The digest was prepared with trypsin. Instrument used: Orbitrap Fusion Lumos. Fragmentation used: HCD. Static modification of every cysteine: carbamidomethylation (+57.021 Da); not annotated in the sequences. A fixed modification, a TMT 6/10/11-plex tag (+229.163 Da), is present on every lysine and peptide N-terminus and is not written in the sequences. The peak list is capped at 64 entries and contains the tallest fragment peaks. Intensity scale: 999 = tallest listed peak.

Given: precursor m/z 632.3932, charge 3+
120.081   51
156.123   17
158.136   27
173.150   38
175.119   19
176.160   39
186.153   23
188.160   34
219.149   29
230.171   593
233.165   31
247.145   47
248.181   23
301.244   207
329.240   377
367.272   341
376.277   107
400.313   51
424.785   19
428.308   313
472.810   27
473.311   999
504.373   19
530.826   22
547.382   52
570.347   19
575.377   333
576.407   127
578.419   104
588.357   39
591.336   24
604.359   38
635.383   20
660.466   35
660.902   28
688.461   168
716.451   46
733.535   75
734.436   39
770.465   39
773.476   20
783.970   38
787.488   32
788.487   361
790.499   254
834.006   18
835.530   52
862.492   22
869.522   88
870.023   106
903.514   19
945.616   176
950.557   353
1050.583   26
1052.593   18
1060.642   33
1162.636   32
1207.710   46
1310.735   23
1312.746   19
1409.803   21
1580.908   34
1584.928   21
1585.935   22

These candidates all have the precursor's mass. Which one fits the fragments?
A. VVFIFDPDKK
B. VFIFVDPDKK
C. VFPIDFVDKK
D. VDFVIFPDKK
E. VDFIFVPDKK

A, i.e. VVFIFDPDKK. Matched b and y ions by option: 20 for A, 13 for B, 7 for C, 11 for D and 11 for E.

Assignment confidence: 0.99
Peak annotations: 120.081 immonium F, 219.149 int VF-CO, 230.171 tag ion, 247.145 int VF, 301.244 a1, 329.240 b1, 367.272 y2++, 376.277 y1, 400.313 a2, 424.785 y3++, 428.308 b2, 473.311 y4++, 530.826 y5++, 547.382 a3, 570.347 int PDK, 575.377 b3, 604.359 y6++, 660.466 a4, 660.902 y7++, 688.461 b4, 733.535 y2, 734.436 y8++, 783.970 y9++, 835.530 b5, 945.616 y4, 950.557 b6, 1060.642 y5, 1162.636 b8, 1207.710 y6